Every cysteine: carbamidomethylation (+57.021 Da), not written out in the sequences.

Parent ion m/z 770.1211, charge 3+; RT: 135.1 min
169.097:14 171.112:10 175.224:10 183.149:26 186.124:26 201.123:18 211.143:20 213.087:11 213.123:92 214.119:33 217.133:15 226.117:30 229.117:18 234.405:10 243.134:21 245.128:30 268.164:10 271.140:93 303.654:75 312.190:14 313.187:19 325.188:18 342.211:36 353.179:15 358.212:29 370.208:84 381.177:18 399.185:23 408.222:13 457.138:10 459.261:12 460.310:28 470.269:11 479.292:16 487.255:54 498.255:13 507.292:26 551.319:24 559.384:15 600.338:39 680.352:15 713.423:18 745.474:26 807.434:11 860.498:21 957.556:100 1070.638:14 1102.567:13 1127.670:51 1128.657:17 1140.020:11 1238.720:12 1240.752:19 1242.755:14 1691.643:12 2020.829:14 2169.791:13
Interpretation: GVNVVPFLELIGLPDSVVSILK
Posterior probability: 0.90
Elemental formula: C109H182N24O30
Bonds covered: 10 of 21
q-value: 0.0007
Protein match: Protein FAM210A (FAM210A, Q96ND0)
Location: 159-180
Protein's organism: Homo sapiens
Annotated peaks:
int. GLP 268.16
b3 271.14
int. VNV 313.19
a4 342.21
b4-NH3 353.18
int. PFL 358.21
b4 370.21
int. PDSV 399.19
y4 460.31
y9 2+ 479.29
int. PFLE 487.26
int. PDSVV 498.26
y5 559.38
int. PFLEL 600.34
int. PFLELI 713.42
y7 745.47
y8 860.50
y9 957.56
y10 1070.64
y11 1127.67
b12 1238.72
y12 1240.75

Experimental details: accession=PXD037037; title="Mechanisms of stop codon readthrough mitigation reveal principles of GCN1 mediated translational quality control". The study's record names Caenorhabditis elegans and Homo sapiens. The digest was prepared with trypsin. Tandem mass spectra were obtained on Q Exactive HF by means of HCD fragmentation.